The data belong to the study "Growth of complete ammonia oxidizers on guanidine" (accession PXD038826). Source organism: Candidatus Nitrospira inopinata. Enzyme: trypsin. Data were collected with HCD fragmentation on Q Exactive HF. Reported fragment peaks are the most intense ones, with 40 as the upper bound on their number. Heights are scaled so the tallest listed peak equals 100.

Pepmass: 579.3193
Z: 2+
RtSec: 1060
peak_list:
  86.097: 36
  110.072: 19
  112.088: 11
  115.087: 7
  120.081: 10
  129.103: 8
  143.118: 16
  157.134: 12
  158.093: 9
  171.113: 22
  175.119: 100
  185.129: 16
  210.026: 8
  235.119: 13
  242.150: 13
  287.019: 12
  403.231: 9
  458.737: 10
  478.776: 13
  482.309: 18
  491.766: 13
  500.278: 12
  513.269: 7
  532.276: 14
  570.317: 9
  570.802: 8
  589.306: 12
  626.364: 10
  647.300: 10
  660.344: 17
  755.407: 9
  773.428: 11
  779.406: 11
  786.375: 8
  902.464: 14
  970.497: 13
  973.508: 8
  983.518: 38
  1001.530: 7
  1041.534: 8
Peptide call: LAAELATANQR
Match confidence: 0.95
Modified residues: none | Calculated monoisotopic mass: 1156.6200 Da | Error: +3.5 ppm | Explained intensity: 50% | Bonds covered: 6 of 10 | Source protein: Putative Outer membrane protein, OmpA/MotB family (NITINOP_3176, A0A0S4L0I5) | Location: 127-137 | Order taken from the database: L1-A2, T7-Q10
Peak annotations: 86.10 imm. L/I | 112.09 imm. R-NH3 | 157.13 a2 | 158.09 y1-NH3 | 175.12 y1 | 185.13 b2 | 570.32 p-H2O(2+) | 570.80 p-NH3(2+) | 589.31 y5 | 660.34 y6 | 773.43 y7 | 902.46 y8 | 973.51 y9 | 983.52 b10
Likely co-fragmented peptide: VAAIRDELDR [z=2] - 171.11 b2 | 242.15 b3 | 403.23 y3 | 532.28 y4 | 626.36 b6 | 647.30 y5 | 755.41 b7